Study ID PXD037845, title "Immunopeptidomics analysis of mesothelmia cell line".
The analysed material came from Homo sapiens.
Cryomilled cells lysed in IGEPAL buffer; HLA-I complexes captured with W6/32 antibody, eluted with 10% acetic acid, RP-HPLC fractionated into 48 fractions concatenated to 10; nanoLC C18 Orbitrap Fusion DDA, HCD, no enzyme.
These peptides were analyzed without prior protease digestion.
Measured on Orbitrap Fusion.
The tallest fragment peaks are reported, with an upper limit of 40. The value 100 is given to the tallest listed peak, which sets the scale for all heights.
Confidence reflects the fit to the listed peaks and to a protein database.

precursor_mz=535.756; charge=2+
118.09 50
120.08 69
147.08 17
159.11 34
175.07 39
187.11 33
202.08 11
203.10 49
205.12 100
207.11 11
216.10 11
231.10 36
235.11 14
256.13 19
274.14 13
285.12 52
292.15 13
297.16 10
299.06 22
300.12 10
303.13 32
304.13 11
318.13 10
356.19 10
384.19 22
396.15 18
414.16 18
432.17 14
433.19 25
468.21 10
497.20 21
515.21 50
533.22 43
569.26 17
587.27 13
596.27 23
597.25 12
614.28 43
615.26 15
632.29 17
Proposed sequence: TESNTVFSSV
How sure: 99%
Mods: none
Formula: C45H71N11O19
Calculated mass: 1069.4928 Da
Species: Homo sapiens
Residues whose order the peaks leave open: T1-E2
Identified fragments: y(2) at 205.12; imm. F at 120.08; int. SNT-H2O at 285.12; b(5)-H2O at 515.21; y(1) at 118.09; a(2) at 203.10; b(5) at 533.22; b(6)-H2O at 614.28; int. SS at 175.07; b(2) at 231.10; y(2)-H2O at 187.11; int. SNT at 303.13; b(4)-H2O at 414.16; b(6) at 632.29; int. SS-CO at 147.08; b(6)-NH3 at 615.26; int. FS at 235.11; b(4) at 432.17; y(3)-H2O at 274.14; y(3) at 292.15; int. FS-CO at 207.11; int. SN at 202.08; int. NT at 216.10; b(3)-H2O at 300.12; b(3) at 318.13